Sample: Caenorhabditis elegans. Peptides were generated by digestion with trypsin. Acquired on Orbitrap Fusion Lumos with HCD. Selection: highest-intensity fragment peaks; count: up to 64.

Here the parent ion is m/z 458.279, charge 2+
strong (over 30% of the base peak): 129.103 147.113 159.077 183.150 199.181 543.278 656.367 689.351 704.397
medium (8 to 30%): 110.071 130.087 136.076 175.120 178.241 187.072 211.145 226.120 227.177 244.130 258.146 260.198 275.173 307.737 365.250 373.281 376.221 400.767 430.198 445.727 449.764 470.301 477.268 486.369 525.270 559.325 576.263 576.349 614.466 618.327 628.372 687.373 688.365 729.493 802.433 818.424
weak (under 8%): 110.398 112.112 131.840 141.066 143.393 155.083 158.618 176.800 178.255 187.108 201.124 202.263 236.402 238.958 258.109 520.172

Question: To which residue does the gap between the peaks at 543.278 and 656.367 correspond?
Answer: Subtraction gives 113.089, which matches the residue mass of leucine or isoleucine (L/I) (113.084).

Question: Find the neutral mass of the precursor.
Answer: 914.543 Da, the result of (m/z minus 1.00728) times 2.

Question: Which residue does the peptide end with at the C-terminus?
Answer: Lysine [K].

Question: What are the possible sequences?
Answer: DADKLIIK (0.99)

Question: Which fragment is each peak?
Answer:
- y1, 147.113
- y2, 260.198
- y3, 373.281
- y4, 486.369
- y5, 614.466
- y5++, 307.737
- y6, 729.493
- y6++, 365.250
- y7++, 400.767
- b2, 187.072
- b4, 430.198
- b5, 543.278
- b6, 656.367
- y1-H2O, 129.103
- y1-NH3, 130.087
- b5-H2O, 525.270
- b7-H2O++, 376.221
- a2, 159.077
- a6, 628.372
- parent-NH3++, 449.764
- DKLI internal, 470.301

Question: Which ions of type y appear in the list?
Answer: y1, y2, y3, y4, y5, y6 and y7.